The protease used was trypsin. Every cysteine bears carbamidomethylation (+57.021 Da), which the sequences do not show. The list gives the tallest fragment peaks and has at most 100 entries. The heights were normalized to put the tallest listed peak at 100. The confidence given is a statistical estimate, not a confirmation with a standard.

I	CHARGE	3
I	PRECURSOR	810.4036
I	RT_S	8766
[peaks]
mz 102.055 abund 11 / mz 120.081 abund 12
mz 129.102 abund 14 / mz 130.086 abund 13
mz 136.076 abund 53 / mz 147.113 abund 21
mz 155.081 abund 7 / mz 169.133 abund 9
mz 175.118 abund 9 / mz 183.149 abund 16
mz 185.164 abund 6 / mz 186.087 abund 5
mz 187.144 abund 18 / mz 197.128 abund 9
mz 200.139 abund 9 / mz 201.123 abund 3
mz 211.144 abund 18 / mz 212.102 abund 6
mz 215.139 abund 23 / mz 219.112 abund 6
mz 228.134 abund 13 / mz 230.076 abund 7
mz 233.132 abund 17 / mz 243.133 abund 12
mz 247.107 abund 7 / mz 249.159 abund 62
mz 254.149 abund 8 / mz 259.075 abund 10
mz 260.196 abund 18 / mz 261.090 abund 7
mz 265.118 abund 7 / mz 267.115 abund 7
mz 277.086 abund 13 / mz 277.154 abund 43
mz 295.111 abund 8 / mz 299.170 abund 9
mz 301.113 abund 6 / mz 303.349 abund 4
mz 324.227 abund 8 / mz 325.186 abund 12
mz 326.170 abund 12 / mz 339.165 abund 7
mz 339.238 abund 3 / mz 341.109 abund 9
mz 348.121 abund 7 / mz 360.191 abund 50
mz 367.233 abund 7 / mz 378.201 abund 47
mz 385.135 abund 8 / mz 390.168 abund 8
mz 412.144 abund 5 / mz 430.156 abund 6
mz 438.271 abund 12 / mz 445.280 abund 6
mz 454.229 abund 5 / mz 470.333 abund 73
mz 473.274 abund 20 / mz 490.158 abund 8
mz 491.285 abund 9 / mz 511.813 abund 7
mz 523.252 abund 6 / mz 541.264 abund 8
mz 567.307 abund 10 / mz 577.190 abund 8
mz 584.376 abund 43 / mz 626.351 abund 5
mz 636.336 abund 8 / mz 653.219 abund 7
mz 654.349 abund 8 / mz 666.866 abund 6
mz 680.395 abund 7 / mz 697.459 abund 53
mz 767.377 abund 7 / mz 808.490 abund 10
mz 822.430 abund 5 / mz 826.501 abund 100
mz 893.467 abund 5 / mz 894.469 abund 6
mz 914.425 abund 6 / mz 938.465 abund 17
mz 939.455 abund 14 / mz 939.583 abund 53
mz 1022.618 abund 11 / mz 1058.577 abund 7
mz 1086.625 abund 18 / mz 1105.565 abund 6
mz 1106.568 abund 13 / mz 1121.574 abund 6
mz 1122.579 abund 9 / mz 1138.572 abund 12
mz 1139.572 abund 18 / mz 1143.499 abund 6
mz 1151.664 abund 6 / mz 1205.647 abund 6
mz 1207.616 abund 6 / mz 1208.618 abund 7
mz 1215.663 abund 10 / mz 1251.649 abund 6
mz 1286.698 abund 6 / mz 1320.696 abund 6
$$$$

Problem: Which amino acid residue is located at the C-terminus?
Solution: Lysine [K].

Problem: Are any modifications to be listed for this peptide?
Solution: Yes. Modification list: oxidation on M12.

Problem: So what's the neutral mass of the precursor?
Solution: The neutral mass is 2428.189 Da, from (m/z − 1.00728) × 3.

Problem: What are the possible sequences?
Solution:
  LYTLYMENDAEM(ox)IEINPLIK | 99%

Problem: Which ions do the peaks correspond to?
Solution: 826.501 y7+, 470.333 y4+, 249.159 a2+, 136.076 Y immonium, 939.583 y8+, 697.459 y6+, 360.191 b3-H2O+, 378.201 b3+, 277.154 b2+, 584.376 y5+, 215.139 int(TL), 147.113 y1+, 473.274 b4-H2O+, 211.144 int(PL), 260.196 y2+, 187.144 y3++, 1086.625 y9+, 183.149 int(PL-CO), 129.102 y1-H2O+, 228.134 int(IN), 277.086 int(EM(ox)), 130.086 y1-NH3+, 438.271 int(INPL), 243.133 int(IE), 325.186 int(INP), 102.055 E immonium, 1022.618 y9-CH4SO+, 1215.663 y10+, 808.490 y7-H2O+, 259.075 int(EM(ox)-H2O), 197.128 int(TL-H2O), 491.285 b4+, 200.139 int(IN-CO), 490.158 int(MEND), 541.264 int(YTLY), 636.336 b5-H2O+, 654.349 b5+, 324.227 int(PLI), 295.111 int(YM), 390.168 int(EM(ox)I), 265.118 int(YT), 261.090 int(ME), 230.076 int(ND), 247.107 int(YT-H2O), 767.377 b6-H2O+, 267.115 int(YM-CO), 348.121 int(AEM(ox)), 914.425 b7+, 1286.698 y11+, 1151.664 y10-CH4SO+, 1143.499 b9+, 430.156 int(ENDA), 301.113 int(NDA), 212.102 int(NP), 454.229 int(EINP), 626.351 a5+

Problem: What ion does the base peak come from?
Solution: m/z 826.501 is y7+: the last 7 residues (EINPLIK), charge 1+.